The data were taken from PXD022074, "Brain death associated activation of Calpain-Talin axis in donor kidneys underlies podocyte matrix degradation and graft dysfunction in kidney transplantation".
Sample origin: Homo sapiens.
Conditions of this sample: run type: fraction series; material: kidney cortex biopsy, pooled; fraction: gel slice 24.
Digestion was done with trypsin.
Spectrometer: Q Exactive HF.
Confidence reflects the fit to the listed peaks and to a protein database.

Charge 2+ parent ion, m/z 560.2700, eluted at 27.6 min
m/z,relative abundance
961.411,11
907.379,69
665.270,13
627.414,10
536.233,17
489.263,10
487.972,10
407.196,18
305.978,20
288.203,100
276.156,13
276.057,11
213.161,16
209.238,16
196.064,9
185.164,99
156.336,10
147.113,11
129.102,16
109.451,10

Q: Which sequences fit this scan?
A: VLNQEEMEK
Confidence: 99%

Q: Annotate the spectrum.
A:
  129.10 y1-H2O
  147.11 y1
  185.16 a2
  213.16 b2
  276.16 y2
  407.20 y3
  536.23 y4
  665.27 y5
  907.38 y7

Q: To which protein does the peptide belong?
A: Caspase recruitment domain-containing protein 16 (CARD16, Q5EG05), residues 34 to 42.

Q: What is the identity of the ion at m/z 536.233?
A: The peak at m/z 536.233 is the ion y4, which here means the last 4 residues (EMEK), charge 1+.